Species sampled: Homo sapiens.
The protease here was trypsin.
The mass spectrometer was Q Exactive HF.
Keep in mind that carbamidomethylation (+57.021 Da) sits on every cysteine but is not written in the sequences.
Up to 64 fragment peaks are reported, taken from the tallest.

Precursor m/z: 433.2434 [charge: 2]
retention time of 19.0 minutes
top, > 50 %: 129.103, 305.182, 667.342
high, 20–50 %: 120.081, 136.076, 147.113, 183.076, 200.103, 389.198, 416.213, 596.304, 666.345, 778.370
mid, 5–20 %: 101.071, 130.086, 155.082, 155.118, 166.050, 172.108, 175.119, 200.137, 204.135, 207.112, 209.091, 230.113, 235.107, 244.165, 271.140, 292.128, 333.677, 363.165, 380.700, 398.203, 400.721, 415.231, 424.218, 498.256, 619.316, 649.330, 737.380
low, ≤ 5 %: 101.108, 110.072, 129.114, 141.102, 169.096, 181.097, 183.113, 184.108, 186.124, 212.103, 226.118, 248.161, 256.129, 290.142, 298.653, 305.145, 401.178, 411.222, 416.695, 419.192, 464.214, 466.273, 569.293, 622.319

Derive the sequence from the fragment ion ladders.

A neutral mass of 864.472 Da follows from the precursor at m/z 433.2434 with charge 2+.

Reading from the C-terminal end, the y series starts at water plus a proton (19.018):
y1 147.113: +128.095 = K
y2 248.161: +101.048 = T
y3 411.222: +163.061 = Y
y4 498.256: +87.034 = S
y5 569.293: +71.037 = A
y6 666.345: +97.052 = P
y7 737.380: +71.035 = A
Whole peptide (MH+) minus the last y ion: 128.10 = K

The peptide assignment is KAPASYTK, for which the calculated mass is 864.471 Da.

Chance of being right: 99%
Annotation: 129.10 [y1-H2O], 147.11 [y1], 666.35 [y6], 136.08 [immonium Y], 333.68 [y6++], 130.09 [y1-NH3], 498.26 [y4], 737.38 [y7], 200.14 [b2], 248.16 [y2], 411.22 [y3], 569.29 [y5], 101.11 [a1], 183.11 [b2-NH3]